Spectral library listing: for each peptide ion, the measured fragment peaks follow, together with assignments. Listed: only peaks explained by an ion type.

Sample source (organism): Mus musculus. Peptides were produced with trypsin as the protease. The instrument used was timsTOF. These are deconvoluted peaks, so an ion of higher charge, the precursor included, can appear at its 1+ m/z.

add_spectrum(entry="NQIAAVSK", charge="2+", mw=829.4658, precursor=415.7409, msms=[(86.097, 999, "immonium L/I"), (72.082, 423, "immonium V"), (129.102, 398, "y(1)-H2O"), (84.081, 363, "immonium K-NH3"), (475.289, 317, "y(5)"), (130.086, 296, "y(1)-NH3"), (234.145, 246, "y(2)"), (101.071, 241, "immonium Q"), (87.056, 238, "a(1)"), (147.113, 219, "y(1)"), (243.109, 216, "b(2)"), (84.045, 208, "immonium Q-NH3"), (588.373, 173, "y(6)"), (226.083, 140, "b(2)-NH3"), (404.250, 128, "y(4)"), (333.212, 118, "y(3)"), (60.045, 89, "immonium S"), (256.165, 42, "int. IAA"), (242.150, 41, "int. AAV"), (349.712, 38, "y(7)-H2O^2"), (258.145, 33, "int. AVS")])
Confidence in the match: very strong, 99%

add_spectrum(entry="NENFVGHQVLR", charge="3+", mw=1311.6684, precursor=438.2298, msms=[(709.411, 999, "y(6)"), (120.081, 625, "immonium F"), (515.330, 386, "y(4)"), (808.479, 378, "y(7)"), (110.072, 258, "immonium H"), (234.124, 237, "int. NF-CO"), (652.390, 213, "y(5)"), (102.055, 194, "immonium E"), (216.098, 165, "a(2)"), (175.119, 159, "y(1)"), (195.088, 149, "int. GH"), (226.082, 141, "b(2)-H2O"), (387.271, 124, "y(3)"), (219.150, 115, "int. FV-CO"), (244.093, 111, "b(2)"), (955.546, 104, "y(8)"), (227.067, 88, "b(2)-NH3"), (288.203, 79, "y(2)"), (262.119, 57, "int. NF"), (167.093, 56, "int. GH-CO"), (535.297, 38, "y(9)^2"), (266.124, 23, "int. HQ"), (247.143, 19, "int. FV"), (101.072, 16, "immonium Q")])
Confidence in the match: very strong, 99%